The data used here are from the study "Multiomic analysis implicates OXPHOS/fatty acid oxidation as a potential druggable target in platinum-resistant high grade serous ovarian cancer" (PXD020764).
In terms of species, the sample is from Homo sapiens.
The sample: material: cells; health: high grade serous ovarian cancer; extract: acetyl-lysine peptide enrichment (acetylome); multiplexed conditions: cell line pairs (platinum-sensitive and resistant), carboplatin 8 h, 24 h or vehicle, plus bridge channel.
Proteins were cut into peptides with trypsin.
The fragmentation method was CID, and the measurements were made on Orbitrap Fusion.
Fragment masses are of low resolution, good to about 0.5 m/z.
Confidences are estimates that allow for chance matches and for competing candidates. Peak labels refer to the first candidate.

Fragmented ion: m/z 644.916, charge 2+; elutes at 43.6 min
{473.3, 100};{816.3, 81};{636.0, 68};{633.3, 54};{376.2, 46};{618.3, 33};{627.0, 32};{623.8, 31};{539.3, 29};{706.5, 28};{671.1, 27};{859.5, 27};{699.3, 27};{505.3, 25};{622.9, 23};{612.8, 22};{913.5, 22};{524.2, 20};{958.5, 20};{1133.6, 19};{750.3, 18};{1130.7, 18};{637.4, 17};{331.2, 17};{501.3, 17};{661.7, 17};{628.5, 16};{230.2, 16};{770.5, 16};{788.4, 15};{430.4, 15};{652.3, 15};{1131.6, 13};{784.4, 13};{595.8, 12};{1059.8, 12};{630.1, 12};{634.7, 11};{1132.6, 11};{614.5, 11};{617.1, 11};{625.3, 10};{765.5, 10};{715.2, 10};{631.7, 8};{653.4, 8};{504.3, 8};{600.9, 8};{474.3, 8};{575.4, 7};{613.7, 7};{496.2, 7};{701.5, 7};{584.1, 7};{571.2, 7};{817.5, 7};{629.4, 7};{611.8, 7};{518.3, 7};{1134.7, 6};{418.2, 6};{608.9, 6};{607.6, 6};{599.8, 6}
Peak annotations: 473.3 -> a3, 636.0 -> precursor-H2O++, 376.2 -> y1, 618.3 -> y3, 859.5 -> y5, 505.3 -> y2, 913.5 -> b6, 958.5 -> y6, 331.2 -> b1, 501.3 -> b3, 770.5 -> y4-H2O, 788.4 -> y4, 430.4 -> b2 or y5++, 784.4 -> b5
Best candidate: (tmt)-TVAK(ac)LEK(tmt)
Estimated confidence: near certain
Alternatives: none
Modified residues: a TMT 6/10/11-plex tag on the N-terminus, acetylation on K4 and a TMT 6/10/11-plex tag on K7
Bond coverage: 6 of 6
From protein: Tropomyosin alpha-4 chain (TPM4, P67936)
Organism: Homo sapiens
Neutral mass: 1287.817 Da
Residues whose order the peaks leave open: none